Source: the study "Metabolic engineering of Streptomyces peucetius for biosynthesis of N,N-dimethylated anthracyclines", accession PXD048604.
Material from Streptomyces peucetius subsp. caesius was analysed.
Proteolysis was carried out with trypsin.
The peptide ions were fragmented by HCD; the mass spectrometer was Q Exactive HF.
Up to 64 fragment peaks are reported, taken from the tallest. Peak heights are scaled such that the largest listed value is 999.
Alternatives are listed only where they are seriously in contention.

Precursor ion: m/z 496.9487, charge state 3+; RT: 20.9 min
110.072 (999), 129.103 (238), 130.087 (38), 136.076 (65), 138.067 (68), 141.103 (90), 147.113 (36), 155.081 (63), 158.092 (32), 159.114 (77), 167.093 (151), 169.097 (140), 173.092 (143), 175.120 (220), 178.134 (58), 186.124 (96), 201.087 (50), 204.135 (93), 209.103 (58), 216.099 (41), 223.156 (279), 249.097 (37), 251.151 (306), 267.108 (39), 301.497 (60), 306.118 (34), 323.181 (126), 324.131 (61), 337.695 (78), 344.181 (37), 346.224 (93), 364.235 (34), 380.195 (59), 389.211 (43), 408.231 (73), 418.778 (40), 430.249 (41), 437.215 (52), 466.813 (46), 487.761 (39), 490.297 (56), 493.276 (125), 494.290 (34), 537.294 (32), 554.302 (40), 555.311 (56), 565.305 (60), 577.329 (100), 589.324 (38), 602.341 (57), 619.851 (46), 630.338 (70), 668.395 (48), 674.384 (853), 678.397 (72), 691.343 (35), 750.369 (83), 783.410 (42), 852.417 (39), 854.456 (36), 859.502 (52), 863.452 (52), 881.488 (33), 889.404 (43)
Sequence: HLLEHK(+57.02)PSTLTR (90%)
Calculated monoisotopic mass: 1487.8209 Da
Mass error: +2.3 ppm
Intensity explained: 61%
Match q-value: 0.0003
Protein match: Large ribosomal subunit protein bL35 (rpmI, A0ABY6I2H5)
Organism: Streptomyces peucetius
Order taken from the database: H1-L2, T9-T11
Ions assigned: 110.072 -> immonium H, 674.384 -> y6, 251.151 -> b2, 223.156 -> a2, 175.120 -> y1, 323.181 -> internal HK(+57.02), 493.276 -> b4, 577.329 -> y5, 186.124 -> y3-H2O^2+, 346.224 -> b3-H2O, 337.695 -> y6^2+, 408.231 -> b6^2+, 630.338 -> b5, 380.195 -> internal LEH, 602.341 -> a5, 490.297 -> y4, 859.502 -> y7, 619.851 -> y10^2+, 430.249 -> y7^2+, 554.302 -> y9-H2O^2+, 267.108 -> internal EH, 249.097 -> internal EH-H2O, 364.235 -> b3, 158.092 -> y1-NH3